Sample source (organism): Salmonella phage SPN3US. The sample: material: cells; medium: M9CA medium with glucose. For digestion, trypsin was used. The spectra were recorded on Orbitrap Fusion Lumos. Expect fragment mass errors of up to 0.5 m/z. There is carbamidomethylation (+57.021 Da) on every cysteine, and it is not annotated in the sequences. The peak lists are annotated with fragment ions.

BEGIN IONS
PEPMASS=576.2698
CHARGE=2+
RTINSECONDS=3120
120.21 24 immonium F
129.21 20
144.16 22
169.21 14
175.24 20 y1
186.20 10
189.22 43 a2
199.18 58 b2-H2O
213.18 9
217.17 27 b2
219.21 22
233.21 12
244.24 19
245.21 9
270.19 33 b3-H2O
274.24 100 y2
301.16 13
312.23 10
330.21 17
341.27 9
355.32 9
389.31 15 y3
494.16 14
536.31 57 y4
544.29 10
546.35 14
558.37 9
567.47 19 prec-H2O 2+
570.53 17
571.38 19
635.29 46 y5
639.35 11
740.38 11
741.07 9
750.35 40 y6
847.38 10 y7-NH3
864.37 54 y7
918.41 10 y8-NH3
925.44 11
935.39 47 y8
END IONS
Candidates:
- DTANDVFDVR (confidence 99%)
Modifications: none; Calculated mass: 1150.5255 Da; Mass error: -0.4 ppm; Matched intensity: 65%; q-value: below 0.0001; Residues the ladder does not order: D1-T2